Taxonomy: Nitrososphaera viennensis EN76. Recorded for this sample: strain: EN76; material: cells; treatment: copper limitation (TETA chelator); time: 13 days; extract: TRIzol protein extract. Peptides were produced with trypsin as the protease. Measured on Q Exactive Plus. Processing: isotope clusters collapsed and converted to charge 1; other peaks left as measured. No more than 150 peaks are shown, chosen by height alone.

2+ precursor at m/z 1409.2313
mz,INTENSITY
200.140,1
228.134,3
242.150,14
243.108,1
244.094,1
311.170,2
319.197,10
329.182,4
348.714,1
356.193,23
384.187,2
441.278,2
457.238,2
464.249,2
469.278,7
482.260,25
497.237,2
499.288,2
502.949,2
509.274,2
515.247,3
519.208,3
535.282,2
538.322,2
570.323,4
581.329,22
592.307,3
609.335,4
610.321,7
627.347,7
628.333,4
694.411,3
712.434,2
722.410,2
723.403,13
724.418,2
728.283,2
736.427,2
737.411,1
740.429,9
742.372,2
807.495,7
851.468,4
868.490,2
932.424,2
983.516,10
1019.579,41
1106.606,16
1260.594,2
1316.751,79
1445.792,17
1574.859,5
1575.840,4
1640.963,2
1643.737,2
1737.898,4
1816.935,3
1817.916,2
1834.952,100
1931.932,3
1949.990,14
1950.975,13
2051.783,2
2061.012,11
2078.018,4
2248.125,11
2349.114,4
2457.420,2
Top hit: IQNLTGLQDPYEEPLSPDLIVYTAK 99%
Mods: none
Theoretical neutral mass: 2816.4484 Da
Mass error: -0.1 ppm
Bonds covered: 18 of 24
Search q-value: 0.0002
Observed mass: 2816.448 Da
Order taken from the database: I1-Q2, Y11-E12, P14-L15, P17-D18, T23-K25
Labelled peaks:
1834.952: y16
1316.751: y12
1019.579: y9
482.260: y4
356.193: b3
581.329: y5
1445.792: y13
1106.606: y10
242.150: b2
1949.990: y17
723.403: y13²⁺
2248.125: y20
2061.012: y18-NH3
319.197: y3
983.516: b9
740.429: b7
807.495: y7
610.321: b6-NH3
627.347: b6
469.278: b4
851.468: b8-NH3
1737.898: y15
570.323: b5
2078.018: y18
329.182: internal NLT
609.335: b6-H2O
228.134: internal NL
694.411: y6
1816.935: y16-H2O
519.208: internal PYEE
464.249: y4-H2O
868.490: b8
722.410: b7-H2O
1817.916: y16-NH3
712.434: a7
457.238: internal QNLT
311.170: internal NLT-H2O
538.322: internal PDLIV
243.108: internal QN
244.094: internal QD
200.140: y2-H2O